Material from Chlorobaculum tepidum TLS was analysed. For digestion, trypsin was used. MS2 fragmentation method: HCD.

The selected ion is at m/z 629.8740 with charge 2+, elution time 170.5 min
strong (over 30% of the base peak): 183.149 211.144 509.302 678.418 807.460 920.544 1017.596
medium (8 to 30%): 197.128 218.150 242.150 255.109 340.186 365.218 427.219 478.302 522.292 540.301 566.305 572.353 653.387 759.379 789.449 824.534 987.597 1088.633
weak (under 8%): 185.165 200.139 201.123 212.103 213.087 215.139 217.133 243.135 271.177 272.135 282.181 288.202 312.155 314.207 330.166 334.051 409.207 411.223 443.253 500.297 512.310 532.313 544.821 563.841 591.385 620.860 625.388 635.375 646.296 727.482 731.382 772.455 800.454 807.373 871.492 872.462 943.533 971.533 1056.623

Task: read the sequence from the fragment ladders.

At charge 2+, a precursor m/z of 629.8740 gives a neutral mass of 1257.733 Da.

y series read C-terminus first; origin at water plus a proton (19.018):
y2 218.150: +199.132 = a gap that could be A + K
y3 365.218: +147.068 = F
y4 478.302: +113.084 = L/I
y5 591.385: +113.083 = L/I
y6 678.418: +87.033 = S
y7 807.460: +129.042 = E
y8 920.544: +113.084 = L/I
y9 1017.596: +97.052 = P
y10 1088.633: +71.037 = A
From the end of the y ladder to the whole peptide (MH+): 170.11 = a gap that could be A + V, or G + L/I

That gives [gap 170.11]APLESLLF[gap 199.132]; these steps do not settle the rest. Leu and Ile weigh the same, so both are written L.

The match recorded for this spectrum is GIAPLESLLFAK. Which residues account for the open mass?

- GI: calculated 170.106, observed 170.11
- AK: calculated 199.132, observed 199.132
Peptide mass: 1257.733 Da (calculated).

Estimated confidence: 99%
Peak labels: int. PL-CO at 183.149; y2-H2O at 200.139; y2-NH3 at 201.123; int. PL at 211.144; int. LE-CO at 215.139; y2 at 218.150; b3 at 242.150; int. LE at 243.135; int. IAP at 282.181; int. LES-H2O at 312.155; int. SLL at 314.207; int. LES at 330.166; int. PLE at 340.186; y3 at 365.218; int. APLE at 411.223; int. PLES at 427.219; y4 at 478.302; y9-H2O(2+) at 500.297; y9(2+) at 509.302; int. PLESL at 540.301; y10(2+) at 544.821; y5 at 591.385; int. PLESLL at 653.387; y6 at 678.418; y7-H2O at 789.449; y7 at 807.460; y8 at 920.544; y9 at 1017.596; y10 at 1088.633